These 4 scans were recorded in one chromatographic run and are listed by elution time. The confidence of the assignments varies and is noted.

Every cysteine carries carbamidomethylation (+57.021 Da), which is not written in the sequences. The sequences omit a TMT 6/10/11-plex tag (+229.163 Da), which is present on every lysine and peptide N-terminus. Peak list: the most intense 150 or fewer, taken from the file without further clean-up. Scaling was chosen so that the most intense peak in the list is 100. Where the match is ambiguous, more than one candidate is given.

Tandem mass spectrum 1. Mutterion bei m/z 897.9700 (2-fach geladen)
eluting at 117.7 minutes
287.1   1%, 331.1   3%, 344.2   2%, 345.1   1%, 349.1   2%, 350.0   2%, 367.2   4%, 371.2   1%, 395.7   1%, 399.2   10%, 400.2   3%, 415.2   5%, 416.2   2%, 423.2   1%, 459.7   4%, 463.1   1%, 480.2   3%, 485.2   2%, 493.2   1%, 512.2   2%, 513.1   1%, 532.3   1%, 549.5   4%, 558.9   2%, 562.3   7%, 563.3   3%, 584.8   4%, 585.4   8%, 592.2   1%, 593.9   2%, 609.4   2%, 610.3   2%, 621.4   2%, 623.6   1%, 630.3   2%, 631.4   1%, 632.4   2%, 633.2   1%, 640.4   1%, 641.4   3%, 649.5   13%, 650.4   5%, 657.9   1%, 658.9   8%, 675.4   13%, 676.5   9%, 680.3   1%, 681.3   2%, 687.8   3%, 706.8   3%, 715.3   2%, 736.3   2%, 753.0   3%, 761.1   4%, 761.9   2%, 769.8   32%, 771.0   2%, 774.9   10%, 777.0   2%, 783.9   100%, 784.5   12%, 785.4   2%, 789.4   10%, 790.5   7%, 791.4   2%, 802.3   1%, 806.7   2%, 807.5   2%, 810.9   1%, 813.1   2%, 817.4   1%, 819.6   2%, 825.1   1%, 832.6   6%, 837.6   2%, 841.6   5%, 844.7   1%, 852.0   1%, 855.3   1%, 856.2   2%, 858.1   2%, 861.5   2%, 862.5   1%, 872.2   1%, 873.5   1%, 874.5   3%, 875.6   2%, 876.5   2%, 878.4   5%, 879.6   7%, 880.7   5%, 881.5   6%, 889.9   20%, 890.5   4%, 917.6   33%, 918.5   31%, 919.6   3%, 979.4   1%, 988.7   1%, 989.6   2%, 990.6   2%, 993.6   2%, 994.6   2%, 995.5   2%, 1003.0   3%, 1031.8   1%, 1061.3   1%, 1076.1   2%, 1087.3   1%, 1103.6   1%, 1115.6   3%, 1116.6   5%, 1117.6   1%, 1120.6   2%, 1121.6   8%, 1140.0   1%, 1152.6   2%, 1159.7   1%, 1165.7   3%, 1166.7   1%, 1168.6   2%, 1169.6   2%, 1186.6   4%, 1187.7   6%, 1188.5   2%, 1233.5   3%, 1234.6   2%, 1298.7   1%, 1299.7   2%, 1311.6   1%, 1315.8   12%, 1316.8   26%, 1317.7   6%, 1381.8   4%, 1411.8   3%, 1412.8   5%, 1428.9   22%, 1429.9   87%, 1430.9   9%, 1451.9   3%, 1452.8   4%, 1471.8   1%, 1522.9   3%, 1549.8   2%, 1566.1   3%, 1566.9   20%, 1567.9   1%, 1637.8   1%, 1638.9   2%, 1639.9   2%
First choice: NAFINQPTAELHPN
Confidence: 99%
Chemical formula: C77[13C]4H124N21[15N]O24; Protein: Collagen alpha-1(XII) chain (Col12a1, Q60847); Neutral mass: 1793.925 Da; Order taken from the database: N1-A2, P7-T8, P13-N14
Annotated peaks:
| m/z | ion |
|---|---|
| 367.2 | y3 |
| 480.2 | y4 |
| 609.4 | y5 |
| 878.4 | y8 |
| 1120.6 | y10 |
| 415.2 | b2 |
| 562.3 | b3 |
| 675.4 | b4 |
| 789.4 | b5 |
| 917.6 | b6 |
| 1115.6 | b8 |
| 1186.6 | b9 |
| 1315.8 | b10 |
| 1428.9 | b11 |
| 783.9 | b12(2+) |
| 349.1 | y3-H2O |
| 861.5 | y8-NH3 |
| 1169.6 | b9-NH3 |
| 1411.8 | b11-NH3 |
| 774.9 | b12-NH3(2+) or b12-H2O(2+) |
| 889.9 | p-NH3(2+) |
| 416.2 | b2 M+1 |
| 563.3 | b3 M+1 |
| 862.5 | y8-NH3 M+1 |

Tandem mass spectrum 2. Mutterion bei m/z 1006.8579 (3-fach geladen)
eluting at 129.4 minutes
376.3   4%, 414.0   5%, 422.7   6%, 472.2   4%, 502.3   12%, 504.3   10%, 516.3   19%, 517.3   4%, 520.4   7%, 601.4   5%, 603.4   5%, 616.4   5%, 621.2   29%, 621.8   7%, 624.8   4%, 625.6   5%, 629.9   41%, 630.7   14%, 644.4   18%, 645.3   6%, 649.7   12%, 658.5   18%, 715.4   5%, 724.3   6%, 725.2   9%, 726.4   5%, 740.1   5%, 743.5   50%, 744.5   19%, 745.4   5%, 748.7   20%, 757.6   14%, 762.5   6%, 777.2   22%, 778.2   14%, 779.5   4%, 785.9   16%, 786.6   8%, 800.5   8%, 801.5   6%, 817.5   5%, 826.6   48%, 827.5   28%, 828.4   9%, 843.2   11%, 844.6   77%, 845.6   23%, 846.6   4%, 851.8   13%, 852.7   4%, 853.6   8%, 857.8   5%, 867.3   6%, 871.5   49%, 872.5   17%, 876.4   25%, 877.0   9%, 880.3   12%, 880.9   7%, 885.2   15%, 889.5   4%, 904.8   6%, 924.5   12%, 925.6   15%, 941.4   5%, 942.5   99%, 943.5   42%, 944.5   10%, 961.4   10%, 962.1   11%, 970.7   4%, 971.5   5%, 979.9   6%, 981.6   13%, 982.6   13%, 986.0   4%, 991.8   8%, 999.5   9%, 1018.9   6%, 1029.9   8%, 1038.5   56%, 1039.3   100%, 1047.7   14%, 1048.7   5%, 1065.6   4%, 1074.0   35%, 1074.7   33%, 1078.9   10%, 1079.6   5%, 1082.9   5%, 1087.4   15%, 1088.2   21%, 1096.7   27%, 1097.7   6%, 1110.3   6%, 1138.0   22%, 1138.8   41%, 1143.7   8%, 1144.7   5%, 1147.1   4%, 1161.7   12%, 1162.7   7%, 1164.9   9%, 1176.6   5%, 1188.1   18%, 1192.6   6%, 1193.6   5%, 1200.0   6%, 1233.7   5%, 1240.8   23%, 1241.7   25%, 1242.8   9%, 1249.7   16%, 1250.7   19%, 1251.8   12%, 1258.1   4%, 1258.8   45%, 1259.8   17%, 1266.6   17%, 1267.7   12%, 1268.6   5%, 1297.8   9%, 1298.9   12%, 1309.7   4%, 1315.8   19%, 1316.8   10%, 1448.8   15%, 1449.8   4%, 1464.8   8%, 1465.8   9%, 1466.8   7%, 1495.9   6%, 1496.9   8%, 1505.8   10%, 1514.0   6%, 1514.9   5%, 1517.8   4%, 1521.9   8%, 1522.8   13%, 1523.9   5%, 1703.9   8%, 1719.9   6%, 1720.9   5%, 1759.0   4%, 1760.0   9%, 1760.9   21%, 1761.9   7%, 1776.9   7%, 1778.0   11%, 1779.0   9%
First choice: GNDGAVGAAGPPGPTGPTGPP[+15.9949]GFP[+15.9949]GAVGAK
Confidence: 70%
Alternatives: other [30%]
Neutral mass: 3017.552 Da
Annotated peaks:
| m/z | ion |
|---|---|
| 376.3 | y1 |
| 504.3 | y3 |
| 603.4 | y4 |
| 844.6 | y7 |
| 1161.7 | y10 |
| 1258.8 | y11 |
| 629.9 | y11(2+) |
| 1315.8 | y12 |
| 658.5 | y12(2+) |
| 1514.0 | y14 |
| 757.6 | y14(2+) |
| 785.9 | y15(2+) |
| 885.2 | y17(2+) |
| 962.1 | y19(2+) |
| 1039.3 | y21(2+) |
| 1110.3 | y23(2+) |
| 1138.8 | y24(2+) |
| 1188.1 | y25(2+) |
| 1309.7 | y28(2+) |
| 516.3 | b3 |
| 644.4 | b5 |
| 743.5 | b6 |
| 800.5 | b7 |
| 871.5 | b8 |
| 942.5 | b9 |
| 999.5 | b10 |
| 1096.7 | b11 |
| 1250.7 | b13 |
| 1448.8 | b15 |
| 725.2 | b15(2+) |
| 1505.8 | b16 |
| 1703.9 | b18 |
| 1760.9 | b19 |
| 1088.2 | b23(2+) |
| 826.6 | y7-H2O |
| 1143.7 | y10-H2O |
| 1241.7 | y11-NH3 |
| 1297.8 | y12-H2O |
| 1495.9 | y14-H2O |
| 1496.9 | y14-NH3 |
| 853.6 | b8-H2O |
| 924.5 | b9-H2O |
| 981.6 | b10-H2O |
| 1233.7 | b13-NH3 |
| 616.4 | a5 |
| 517.3 | b3 M+1 |
| 645.3 | b5 M+1 |
| 744.5 | b6 M+1 |
| 845.6 | y7 M+1 |
| 872.5 | b8 M+1 |
| 943.5 | b9 M+1 |
| 1097.7 | b11 M+1 |
| 1162.7 | y10 M+1 |
| 1242.8 | y11-NH3 M+1 |
| 1251.8 | b13 M+1 |
| 1259.8 | y11 M+1 |
| 1316.8 | y12 M+1 |
| 1449.8 | b15 M+1 |
| 1514.9 | y14 M+1 |
| 1761.9 | b19 M+1 |

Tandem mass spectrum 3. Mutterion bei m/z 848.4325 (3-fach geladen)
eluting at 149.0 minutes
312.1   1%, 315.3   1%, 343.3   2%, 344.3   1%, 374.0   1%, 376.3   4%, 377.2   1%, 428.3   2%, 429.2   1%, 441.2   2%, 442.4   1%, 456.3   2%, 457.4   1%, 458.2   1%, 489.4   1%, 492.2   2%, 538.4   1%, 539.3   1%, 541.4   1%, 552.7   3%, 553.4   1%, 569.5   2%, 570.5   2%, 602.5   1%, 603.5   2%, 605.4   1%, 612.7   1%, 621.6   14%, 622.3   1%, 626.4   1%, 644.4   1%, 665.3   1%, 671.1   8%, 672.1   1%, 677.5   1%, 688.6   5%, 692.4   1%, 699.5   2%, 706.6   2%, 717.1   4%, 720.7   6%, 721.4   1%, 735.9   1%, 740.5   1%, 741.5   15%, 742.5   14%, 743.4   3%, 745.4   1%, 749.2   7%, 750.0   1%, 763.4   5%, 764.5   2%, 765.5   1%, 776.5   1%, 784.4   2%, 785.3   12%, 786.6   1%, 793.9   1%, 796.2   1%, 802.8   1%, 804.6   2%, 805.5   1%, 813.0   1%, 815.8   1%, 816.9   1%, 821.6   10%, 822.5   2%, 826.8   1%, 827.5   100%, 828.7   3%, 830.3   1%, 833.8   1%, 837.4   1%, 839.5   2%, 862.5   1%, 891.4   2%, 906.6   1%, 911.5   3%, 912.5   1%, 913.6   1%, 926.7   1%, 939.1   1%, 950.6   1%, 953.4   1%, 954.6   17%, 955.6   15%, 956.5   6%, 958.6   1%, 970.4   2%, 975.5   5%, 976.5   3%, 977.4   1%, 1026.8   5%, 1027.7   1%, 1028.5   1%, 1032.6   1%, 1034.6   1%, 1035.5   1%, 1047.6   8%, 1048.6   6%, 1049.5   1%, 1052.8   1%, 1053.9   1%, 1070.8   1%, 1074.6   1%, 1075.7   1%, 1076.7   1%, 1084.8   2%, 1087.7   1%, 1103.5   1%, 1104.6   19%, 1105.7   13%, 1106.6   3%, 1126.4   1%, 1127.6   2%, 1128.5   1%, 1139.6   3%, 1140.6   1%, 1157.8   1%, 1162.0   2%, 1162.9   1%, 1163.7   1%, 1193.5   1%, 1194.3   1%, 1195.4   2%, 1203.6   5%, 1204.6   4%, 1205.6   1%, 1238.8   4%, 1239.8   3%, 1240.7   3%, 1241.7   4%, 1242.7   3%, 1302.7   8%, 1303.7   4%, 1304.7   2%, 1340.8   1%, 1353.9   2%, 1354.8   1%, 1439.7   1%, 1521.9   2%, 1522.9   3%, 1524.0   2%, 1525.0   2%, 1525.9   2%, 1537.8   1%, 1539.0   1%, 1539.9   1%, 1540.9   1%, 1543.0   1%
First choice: M[+15.9949]DISAPDVEVHGPEW[+31.9898]NLK
Confidence: 90%
Chemical formula: C106[13C]8H177N25[15N]2O36S; Protein: AHNAK nucleoprotein (Ahnak, E9Q616); Neutral mass: 2542.276 Da; Order taken from the database: M1-D2, I3-A5, P6-D7, V8-E9, P13-E14, N16-L17
Annotated peaks:
| m/z | ion |
|---|---|
| 376.3 | y1 |
| 603.5 | y3 |
| 821.6 | y4 |
| 1047.6 | y6 |
| 1104.6 | y7 |
| 1241.7 | y8 |
| 621.6 | y8(2+) |
| 671.1 | y9(2+) |
| 785.3 | y11(2+) |
| 1026.8 | y16(2+) |
| 492.2 | b2 |
| 763.4 | b5 |
| 975.5 | b7 |
| 1203.6 | b9 |
| 1302.7 | b10 |
| 749.2 | b12(2+) |
| 377.2 | y1 M+1 |
| 764.5 | b5 M+1 |
| 822.5 | y4 M+1 |
| 976.5 | b7 M+1 |
| 1048.6 | y6 M+1 |
| 1105.7 | y7 M+1 |
| 1204.6 | b9 M+1 |
| 1242.7 | y8 M+1 |
| 1303.7 | b10 M+1 |

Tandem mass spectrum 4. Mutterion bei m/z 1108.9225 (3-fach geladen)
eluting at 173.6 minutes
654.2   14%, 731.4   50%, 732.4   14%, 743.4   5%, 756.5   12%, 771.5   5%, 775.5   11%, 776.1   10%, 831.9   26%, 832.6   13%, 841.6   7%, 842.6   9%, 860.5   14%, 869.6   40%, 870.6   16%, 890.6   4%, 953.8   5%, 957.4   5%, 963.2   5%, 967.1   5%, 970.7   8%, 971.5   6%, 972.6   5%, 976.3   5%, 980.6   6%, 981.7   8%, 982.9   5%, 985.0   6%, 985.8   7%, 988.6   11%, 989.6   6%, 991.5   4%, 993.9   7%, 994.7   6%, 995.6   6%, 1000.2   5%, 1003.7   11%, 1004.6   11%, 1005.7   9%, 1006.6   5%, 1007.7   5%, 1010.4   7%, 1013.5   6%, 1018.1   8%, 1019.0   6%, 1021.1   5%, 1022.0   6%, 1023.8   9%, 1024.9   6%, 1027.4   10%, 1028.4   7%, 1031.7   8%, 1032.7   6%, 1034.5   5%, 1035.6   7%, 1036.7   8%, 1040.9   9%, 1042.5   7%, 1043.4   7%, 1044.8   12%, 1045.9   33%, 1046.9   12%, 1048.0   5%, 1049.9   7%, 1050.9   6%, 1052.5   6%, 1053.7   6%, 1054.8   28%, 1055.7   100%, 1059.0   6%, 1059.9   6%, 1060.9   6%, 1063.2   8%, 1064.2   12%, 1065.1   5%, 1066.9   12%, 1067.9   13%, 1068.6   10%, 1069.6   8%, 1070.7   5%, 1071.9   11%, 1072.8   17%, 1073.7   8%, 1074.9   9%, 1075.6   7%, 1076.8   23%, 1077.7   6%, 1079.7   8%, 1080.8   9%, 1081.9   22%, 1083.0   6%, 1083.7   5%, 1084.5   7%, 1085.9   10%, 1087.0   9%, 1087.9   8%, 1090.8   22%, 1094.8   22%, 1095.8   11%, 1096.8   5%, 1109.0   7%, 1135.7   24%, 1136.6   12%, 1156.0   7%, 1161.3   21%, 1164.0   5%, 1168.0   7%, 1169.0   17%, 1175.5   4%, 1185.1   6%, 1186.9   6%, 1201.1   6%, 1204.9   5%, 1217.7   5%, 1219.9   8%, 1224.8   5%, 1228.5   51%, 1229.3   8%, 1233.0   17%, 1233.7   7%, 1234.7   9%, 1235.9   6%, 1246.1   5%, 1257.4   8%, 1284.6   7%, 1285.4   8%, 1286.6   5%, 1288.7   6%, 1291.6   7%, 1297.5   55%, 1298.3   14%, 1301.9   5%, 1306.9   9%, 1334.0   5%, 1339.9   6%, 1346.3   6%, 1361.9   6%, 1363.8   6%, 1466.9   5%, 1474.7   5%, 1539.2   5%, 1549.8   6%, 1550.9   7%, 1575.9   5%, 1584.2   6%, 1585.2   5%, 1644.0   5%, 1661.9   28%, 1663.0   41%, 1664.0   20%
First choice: RVSAILPGAPDN[+0.9840]ELPSNEVFQEPEEK
Confidence: 50%
Alternatives: RVSAILPGAPDNELPSN[+0.9840]EVFQEPEEK [25%]; RVSAILPGAPDNELPSNEVFQEPEEK isolated at M+1 [10%]
Protein: Protein Niban 1 (Niban1, Q3UW53); Neutral mass: 3323.746 Da
Annotated peaks for the leading candidate:
| m/z | ion |
|---|---|
| 731.4 | y4 |
| 860.5 | y5 |
| 988.6 | y6 |
| 1135.7 | y7 |
| 1234.7 | y8 |
| 1363.8 | y9 |
| 1661.9 | y12 |
| 1067.9 | y16(2+) |
| 1228.5 | y20(2+) |
| 1285.4 | y21(2+) |
| 756.5 | b5 |
| 869.6 | b6 |
| 1023.8 | b8 |
| 1094.8 | b9 |
| 1306.9 | b11 |
| 654.2 | b11(2+) |
| 1550.9 | b13 |
| 776.1 | b13(2+) |
| 832.6 | b14(2+) |
| 1045.9 | b18(2+) |
| 1297.5 | b22(2+) |
| 732.4 | y4 M+1 |
| 870.6 | b6 M+1 |
| 989.6 | y6 M+1 |
| 1024.9 | b8 M+1 |
| 1136.6 | y7 M+1 |

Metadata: The specimen is from Mus musculus. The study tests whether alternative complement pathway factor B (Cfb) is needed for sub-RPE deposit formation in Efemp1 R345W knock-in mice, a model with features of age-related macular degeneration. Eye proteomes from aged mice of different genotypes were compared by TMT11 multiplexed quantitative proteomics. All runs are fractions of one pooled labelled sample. Enzyme used for proteolysis: trypsin. MS/MS on Orbitrap Fusion Lumos, fragmentation by CID. Fragments were measured at unit resolution, so match them within 0.5 m/z.